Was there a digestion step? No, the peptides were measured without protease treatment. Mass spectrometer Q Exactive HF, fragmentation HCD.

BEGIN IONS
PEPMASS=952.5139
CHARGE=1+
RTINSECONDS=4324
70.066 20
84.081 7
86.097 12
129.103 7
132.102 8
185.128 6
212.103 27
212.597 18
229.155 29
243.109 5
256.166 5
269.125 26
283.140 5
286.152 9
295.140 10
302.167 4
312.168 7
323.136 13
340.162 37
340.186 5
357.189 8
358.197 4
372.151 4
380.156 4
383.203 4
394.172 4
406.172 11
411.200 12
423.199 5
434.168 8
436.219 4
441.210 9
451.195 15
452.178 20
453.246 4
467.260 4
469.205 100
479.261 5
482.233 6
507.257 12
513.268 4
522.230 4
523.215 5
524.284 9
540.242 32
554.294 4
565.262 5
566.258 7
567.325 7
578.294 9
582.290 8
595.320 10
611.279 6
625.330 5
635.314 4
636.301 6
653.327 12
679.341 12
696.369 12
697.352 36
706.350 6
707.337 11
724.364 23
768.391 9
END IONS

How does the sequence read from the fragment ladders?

The precursor ion at m/z 952.5139 carries charge 1+, so its neutral mass is 951.507 Da.

y ladder as read from the C-terminus, with water plus a proton (19.018) as the base:
y1 132.102: +113.084 = L/I
y2 229.155: +97.053 = P
y3 358.197: +129.042 = E
y 697.352: +339.155 = a stretch of undetermined residues
y 768.391: +71.039 = A
Last y ion to whole peptide (MH+): 184.12 = a gap, perhaps A + L/I

b ions read from the N-terminal end; the starting point is a proton (1.007):
b2 185.128: +184.121 = a gap, perhaps A + L/I
b3 256.166: +71.038 = A
b5 467.260: +211.094 = a gap, perhaps N + P
b6 524.284: +57.024 = G
b7 595.320: +71.036 = A
b8 724.364: +129.044 = E
From the last b ion to the whole peptide (MH+ - H2O): 210.14 = a gap, perhaps L/I + P

Sequence with mass gaps: [184.121 Da]A[211.094 Da]GAEPL. Mass does not tell L from I, so L stands for either.

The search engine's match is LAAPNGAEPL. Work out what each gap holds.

184.121 Da is LA, whose residues add up to 184.121.
211.094 Da is PN, whose residues add up to 211.096.
The whole peptide comes to 951.503 Da, against 951.507 measured.

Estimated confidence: very high, 99%
Fragment assignments: 132.102 y1; 229.155 y2; 358.197 y3; 697.352 y7; 768.391 y8; 185.128 b2; 256.166 b3; 467.260 b5; 524.284 b6; 595.320 b7; 724.364 b8; 340.186 y3-H2O; 582.290 y6-H2O; 679.341 y7-H2O; 507.257 b6-NH3; 578.294 b7-NH3; 706.350 b8-H2O; 707.337 b8-NH3; 567.325 a7; 696.369 a8; 243.109 int. NGA; 269.125 int. PNG; 283.140 int. APN; 340.162 int. APNG; 372.151 int. NGAE; 469.205 int. PNGAE; 566.258 int. PNGAEP; 70.066 immonium P; 86.097 immonium L/I